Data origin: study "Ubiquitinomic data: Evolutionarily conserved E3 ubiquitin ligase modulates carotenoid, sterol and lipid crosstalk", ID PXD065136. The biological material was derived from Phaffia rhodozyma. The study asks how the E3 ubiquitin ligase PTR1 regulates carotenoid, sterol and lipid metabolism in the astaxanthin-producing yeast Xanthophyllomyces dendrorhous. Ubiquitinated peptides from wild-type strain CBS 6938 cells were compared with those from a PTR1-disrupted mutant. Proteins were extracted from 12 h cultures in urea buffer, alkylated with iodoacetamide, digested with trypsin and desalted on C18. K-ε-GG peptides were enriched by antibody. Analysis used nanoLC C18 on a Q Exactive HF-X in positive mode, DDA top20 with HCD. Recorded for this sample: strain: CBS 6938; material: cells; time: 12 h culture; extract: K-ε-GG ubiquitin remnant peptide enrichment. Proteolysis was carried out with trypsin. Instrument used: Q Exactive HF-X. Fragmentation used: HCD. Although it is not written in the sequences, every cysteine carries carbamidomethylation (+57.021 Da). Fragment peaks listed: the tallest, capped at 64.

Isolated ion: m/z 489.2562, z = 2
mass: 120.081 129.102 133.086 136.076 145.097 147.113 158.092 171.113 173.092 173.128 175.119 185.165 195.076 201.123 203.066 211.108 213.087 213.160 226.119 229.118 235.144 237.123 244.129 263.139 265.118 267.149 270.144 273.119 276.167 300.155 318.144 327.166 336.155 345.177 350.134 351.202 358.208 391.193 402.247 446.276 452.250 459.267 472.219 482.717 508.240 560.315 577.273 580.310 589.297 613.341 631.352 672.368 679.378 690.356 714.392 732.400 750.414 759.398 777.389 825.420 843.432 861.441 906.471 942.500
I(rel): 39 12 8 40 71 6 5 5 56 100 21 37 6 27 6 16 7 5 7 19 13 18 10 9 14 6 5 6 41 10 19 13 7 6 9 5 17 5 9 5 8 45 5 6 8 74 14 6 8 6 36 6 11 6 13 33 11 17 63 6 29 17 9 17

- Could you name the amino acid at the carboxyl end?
  Arginine, R.

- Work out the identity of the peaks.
  - 175.119: y1
- 276.167: y2
- 391.193: y3
- 577.273: y4
- 690.356: y5
- 777.389: y6
- 201.123: b2
- 158.092: y1-17
- 270.144: b3-18
- 173.128: a2

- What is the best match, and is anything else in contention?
  TVSLWDTR
Probability correct: 99%

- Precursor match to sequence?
  Calculated m/z: 489.2562; error: +0.1 ppm.

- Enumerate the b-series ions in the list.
  b2.

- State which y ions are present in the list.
  y1, y2, y3, y4, y5 and y6.